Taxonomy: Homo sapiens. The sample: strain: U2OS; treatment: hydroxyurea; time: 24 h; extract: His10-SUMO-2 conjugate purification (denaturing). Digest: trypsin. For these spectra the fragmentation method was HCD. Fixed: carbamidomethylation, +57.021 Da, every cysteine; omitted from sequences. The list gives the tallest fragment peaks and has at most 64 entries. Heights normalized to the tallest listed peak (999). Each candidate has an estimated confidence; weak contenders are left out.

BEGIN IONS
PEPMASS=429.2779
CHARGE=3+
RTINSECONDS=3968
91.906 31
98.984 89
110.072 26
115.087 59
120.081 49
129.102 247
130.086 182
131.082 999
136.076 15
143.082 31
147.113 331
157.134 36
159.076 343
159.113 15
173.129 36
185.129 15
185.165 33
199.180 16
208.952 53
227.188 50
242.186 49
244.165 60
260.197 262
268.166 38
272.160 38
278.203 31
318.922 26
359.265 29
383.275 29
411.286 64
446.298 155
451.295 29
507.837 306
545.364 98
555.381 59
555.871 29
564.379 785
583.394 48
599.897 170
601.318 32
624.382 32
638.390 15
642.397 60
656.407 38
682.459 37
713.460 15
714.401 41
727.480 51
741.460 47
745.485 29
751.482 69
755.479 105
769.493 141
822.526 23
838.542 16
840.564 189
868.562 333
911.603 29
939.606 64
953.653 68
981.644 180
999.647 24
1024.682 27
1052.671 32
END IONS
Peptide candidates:
* SALLRTVVSVLK, probability 99%
Modifications: none | Chemical formula: C58H108N16O16 | Bonds covered: 11 of 11 | Source protein: Polypeptide N-acetylgalactosaminyltransferase 2 (GALNT2, Q10471) | Position in protein: 150-161 | Protein's organism: Homo sapiens | Order not shown by the fragments: none
Peak annotations: 147.113 [y_1]; 260.197 [y_2]; 359.265 [y_3]; 446.298 [y_4]; 545.364 [y_5]; 745.485 [y_7]; 451.295 [y_8++]; 507.837 [y_9++]; 564.379 [y_10++]; 599.897 [y_11++]; 159.076 [b_2]; 272.160 [b_3]; 642.397 [b_6]; 741.460 [b_7]; 129.102 [y_1-H2O]; 130.086 [y_1-NH3]; 242.186 [y_2-H2O]; 555.871 [y_10-NH3++]; 624.382 [b_6-H2O]; 822.526 [b_8-H2O]; 131.082 [a_2]; 244.165 [a_3]; 157.134 [internal AL-CO]; 185.129 [internal AL]; 383.275 [internal LLR]